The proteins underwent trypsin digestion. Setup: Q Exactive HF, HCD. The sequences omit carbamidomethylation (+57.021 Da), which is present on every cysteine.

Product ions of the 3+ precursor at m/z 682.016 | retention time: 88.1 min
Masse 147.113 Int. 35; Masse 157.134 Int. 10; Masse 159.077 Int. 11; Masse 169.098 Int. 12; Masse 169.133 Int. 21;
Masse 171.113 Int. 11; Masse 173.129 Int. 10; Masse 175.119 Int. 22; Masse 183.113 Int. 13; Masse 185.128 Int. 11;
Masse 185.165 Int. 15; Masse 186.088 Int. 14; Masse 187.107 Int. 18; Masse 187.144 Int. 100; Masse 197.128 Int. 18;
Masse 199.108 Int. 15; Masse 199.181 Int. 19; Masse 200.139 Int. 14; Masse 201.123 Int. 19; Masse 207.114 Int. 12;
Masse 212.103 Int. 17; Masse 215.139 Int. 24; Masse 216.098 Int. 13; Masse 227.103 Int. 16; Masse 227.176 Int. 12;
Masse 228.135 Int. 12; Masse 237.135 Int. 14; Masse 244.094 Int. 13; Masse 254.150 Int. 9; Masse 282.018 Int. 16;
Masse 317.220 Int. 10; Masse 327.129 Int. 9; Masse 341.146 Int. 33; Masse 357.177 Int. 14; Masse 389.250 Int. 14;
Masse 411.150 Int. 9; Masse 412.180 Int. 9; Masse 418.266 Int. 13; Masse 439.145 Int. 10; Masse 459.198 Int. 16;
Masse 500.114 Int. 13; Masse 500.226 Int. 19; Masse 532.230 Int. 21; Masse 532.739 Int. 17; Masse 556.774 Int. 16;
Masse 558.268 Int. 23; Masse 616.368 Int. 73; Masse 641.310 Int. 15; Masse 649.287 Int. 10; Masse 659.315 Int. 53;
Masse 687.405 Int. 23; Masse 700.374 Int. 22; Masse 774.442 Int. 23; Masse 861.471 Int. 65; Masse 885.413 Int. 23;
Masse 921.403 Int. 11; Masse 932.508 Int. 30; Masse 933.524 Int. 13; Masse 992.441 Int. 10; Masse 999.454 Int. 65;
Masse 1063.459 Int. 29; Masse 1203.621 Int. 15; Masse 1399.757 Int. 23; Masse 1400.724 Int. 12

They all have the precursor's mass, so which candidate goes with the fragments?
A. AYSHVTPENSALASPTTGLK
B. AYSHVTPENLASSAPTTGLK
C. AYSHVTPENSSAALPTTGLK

B; AYSHVTPENLASSAPTTGLK.

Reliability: 0.99
Peak labels:
147.113	y1
157.134	LA-CO internal
159.077	AS internal
169.098	AP internal
171.113	GL internal
185.128	LA internal
199.108	TP internal
200.139	NL-CO internal
201.123	y4-NH3 2+
207.114	a2
216.098	EN-CO internal
227.103	PE internal
228.135	NL internal
237.135	HV internal
244.094	EN internal
317.220	y3
341.146	PEN internal
357.177	ENL internal
418.266	y4
459.198	b4
500.226	b9 2+
556.774	b10 2+
558.268	b5
616.368	y6
641.310	b6-H2O
659.315	b6
687.405	y7
774.442	y8
861.471	y9
885.413	b8
932.508	y10
999.454	b9